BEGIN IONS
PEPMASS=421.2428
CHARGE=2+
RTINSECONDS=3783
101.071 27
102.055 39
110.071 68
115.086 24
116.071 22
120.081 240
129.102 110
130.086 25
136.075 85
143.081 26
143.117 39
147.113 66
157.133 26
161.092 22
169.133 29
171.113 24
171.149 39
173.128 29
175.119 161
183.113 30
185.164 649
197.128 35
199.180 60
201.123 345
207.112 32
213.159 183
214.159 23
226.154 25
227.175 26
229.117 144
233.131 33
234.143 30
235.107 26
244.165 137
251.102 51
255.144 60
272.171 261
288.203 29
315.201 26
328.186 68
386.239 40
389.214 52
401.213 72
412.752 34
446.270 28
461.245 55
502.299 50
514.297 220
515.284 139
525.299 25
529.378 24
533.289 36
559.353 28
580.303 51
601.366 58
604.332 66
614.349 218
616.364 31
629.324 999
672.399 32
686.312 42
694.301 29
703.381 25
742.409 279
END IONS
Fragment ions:
mz,ion
175.119,y1 +R
272.171,y2 +P
401.213,y3 +E
514.297,y4 +L
629.324,y5 +D
742.409,y6 +L
213.159,b2 +VL
328.186,b3 +D
255.144,y2-NH3
185.164,a2
201.123,LD-CO internal
229.117,LD internal
102.055,Imm-E
Rank 1: VLDLEPR
Match probability: 99%
Modifications: none
Mass error: +0.6 ppm
Matched intensity: 58%
Cleavages seen: 6 of 6
Observed mass: 840.471 Da
Order not fixed by the main ion series: none

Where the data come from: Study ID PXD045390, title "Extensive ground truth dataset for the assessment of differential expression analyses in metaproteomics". Cleavage enzyme: trypsin. The instrument was Orbitrap Exploris 480, and the fragmentation method was HCD.